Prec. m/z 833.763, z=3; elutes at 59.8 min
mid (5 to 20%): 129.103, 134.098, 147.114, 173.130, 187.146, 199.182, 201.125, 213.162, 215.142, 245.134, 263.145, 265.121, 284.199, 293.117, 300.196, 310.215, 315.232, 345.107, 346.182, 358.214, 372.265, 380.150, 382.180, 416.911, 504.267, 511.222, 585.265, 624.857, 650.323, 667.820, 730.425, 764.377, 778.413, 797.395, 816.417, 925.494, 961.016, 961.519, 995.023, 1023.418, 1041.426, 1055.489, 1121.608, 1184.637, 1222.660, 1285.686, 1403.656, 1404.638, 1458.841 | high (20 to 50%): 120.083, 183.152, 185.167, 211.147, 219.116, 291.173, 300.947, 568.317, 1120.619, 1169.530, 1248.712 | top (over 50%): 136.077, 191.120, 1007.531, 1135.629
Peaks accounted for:
- 120.083: imm(F)
- 129.103: y1-H2O+
- 136.077: imm(Y)
- 147.114: y1+
- 191.120: a2+
- 219.116: b2+
- 345.107: int. DDN
- 358.214: int. PLF
- 372.265: y3+
- 380.150: int. YES
- 382.180: b3+
- 511.222: b4+
- 568.317: y9++
- 624.857: y10++
- 650.323: int. PLFYE
- 778.413: y6+
- 925.494: y7+
- 995.023: y17++
- 1023.418: b9-H2O+
- 1041.426: b9+
- 1135.629: y9+
- 1248.712: y10+
- 1458.841: y12+
Proposed sequence: AFYESVDDNPILPLFYENPKK (very strong)
Mods: none | Chemical formula: C118H171N25O35 | Order taken from the database: A1-F2, S5-N9, P10-I11, P13-L14, Y16-N18, P19-K20

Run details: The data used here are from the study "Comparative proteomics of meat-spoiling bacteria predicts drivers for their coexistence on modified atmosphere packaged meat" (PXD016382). Sample conditions: material: bacterial cells; medium: meat simulation medium; time: exponential growth phase. Proteins were digested with trypsin. Acquisition: HCD on Q Exactive HF-X.